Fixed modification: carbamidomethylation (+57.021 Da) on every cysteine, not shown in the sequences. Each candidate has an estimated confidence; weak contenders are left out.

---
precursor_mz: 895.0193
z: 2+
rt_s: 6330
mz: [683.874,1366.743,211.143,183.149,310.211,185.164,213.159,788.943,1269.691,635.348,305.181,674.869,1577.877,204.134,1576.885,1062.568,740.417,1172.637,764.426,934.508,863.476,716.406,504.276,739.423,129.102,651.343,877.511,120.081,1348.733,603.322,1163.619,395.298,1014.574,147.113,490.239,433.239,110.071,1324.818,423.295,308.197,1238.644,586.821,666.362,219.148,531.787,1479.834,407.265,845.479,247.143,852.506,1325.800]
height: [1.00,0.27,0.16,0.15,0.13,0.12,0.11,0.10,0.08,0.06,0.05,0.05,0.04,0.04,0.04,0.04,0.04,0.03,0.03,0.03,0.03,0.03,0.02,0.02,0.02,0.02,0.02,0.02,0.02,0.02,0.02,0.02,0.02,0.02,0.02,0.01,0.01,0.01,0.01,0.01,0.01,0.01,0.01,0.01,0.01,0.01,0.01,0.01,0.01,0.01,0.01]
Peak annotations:
y1+ +K: 147.11
y2+ +G: 204.13
y3+ +T: 305.18
y4+ +Q: 433.24
y5+ +A: 504.28
y6+ +F: 651.34
y7+ +L: 764.43
y8+ +L: 877.51
y9+ +H: 1014.57
y11+ +GT: 1172.64
y11++: 586.82
y12+ +P: 1269.69
y12++: 635.35
y13+ +P: 1366.74
y13++: 683.87
y14+ +L: 1479.83
y14++: 740.42
y15+ +P: 1576.89
y15++: 788.94
y16++ +I: 845.48
b2+ +VI: 213.16
b3+ +P: 310.21
b4+ +L: 423.30
y1-H2O+: 129.10
y13-H2O+: 1348.73
y13-H2O++: 674.87
a2+: 185.16
a4+: 395.30
internal IP-CO: 183.15
internal IP: 211.14
internal PLP: 308.20
internal PPGTH: 490.24
internal PPGTHL: 603.32
imm(H): 110.07
imm(F): 120.08
y15+ 13C: 1577.88
Candidate sequences:
1. VIPLPPGTHLLFAQTGK (prob. 0.99)
Modifications: none
Elemental formula: C85H137N21O21
Theoretical neutral mass: 1788.0298 Da
Bond coverage: 15 of 16
Species: Homo sapiens
Precursor neutral mass: 1788.024 Da
Stretches of unproven order: G7-T8

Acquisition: The sample derives from Homo sapiens. Method used for fragmentation: HCD.